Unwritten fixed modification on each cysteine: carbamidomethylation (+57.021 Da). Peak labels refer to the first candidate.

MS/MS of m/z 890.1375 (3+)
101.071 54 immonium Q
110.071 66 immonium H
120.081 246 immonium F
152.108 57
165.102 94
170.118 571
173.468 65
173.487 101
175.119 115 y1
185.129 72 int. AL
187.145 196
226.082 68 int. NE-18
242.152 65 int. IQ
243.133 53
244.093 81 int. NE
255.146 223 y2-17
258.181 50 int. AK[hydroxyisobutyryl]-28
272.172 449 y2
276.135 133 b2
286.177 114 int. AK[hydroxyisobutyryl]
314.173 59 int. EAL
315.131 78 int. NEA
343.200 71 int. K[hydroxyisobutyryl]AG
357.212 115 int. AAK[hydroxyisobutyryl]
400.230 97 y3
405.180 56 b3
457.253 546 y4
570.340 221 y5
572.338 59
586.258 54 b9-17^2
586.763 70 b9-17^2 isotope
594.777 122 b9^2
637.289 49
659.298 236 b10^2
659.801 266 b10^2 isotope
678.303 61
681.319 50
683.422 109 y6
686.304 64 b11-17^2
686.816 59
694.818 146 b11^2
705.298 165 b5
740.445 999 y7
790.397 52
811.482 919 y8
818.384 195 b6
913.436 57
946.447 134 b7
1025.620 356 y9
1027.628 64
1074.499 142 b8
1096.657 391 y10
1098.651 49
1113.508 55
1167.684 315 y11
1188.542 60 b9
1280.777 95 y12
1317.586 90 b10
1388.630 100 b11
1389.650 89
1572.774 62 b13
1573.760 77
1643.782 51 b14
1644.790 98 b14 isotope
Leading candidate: FQEYHIQQNEALAAK[hydroxyisobutyryl]AGLLGQPR
Est. probability: 0.90
Also possible: -
Mods: hydroxyisobutyrylation on K15 | Elemental formula: C119H186N34O36 | Calculated monoisotopic mass: 2667.3769 Da | Precursor mass error: +5.2 ppm | Share of listed intensity explained: 82% | Backbone bonds with an ion: 20 of 22 | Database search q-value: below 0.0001 | Stretches of unproven order: F1-Q2, Y4-H5

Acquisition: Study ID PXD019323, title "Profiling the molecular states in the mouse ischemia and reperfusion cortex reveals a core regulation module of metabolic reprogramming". Sample organism: Mus musculus. Protein cleavage by trypsin. Fragmentation was carried out by HCD, with Q Exactive Plus as the instrument.